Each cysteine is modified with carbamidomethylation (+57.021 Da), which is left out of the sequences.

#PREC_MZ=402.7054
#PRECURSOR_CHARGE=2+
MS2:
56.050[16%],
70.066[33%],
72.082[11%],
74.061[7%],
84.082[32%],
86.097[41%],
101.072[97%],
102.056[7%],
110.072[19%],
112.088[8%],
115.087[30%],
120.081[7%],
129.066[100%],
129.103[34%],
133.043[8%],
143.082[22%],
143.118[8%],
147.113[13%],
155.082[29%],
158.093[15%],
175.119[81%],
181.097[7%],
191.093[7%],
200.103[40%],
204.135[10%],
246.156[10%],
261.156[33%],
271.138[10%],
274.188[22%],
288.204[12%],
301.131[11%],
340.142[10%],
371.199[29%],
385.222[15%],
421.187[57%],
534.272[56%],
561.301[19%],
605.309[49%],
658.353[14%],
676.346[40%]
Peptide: GAAALCGGK - 99%
Elemental formula: C32H57N11O11S; Calculated mass: 803.3960 Da; Precursor mass error: +0.3 ppm; Intensity explained: 63%; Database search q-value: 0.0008; Organism: Streptomyces rimosus; Residues the ladder does not order: G1-A2
Fragment ions:
84.082,imm(K-NH3)
86.097,imm(L/I)
101.072,a2
115.087,int. AA-CO
129.066,b2
129.103,y1-H2O
133.043,imm(C(cam))
143.082,int. AA
147.113,y1
200.103,b3
204.135,y2
261.156,y3
271.138,b4
421.187,y4
534.272,y5
605.309,y6
676.346,y7

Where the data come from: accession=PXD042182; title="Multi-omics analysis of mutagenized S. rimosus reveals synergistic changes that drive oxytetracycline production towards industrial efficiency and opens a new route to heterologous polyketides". The specimen is from Streptomyces rimosus subsp. rimosus. Experimental condition: material: cells. The proteins had been digested by trypsin. Which instrument? Q Exactive HF. Note that fragments of known charge are reported as if singly charged.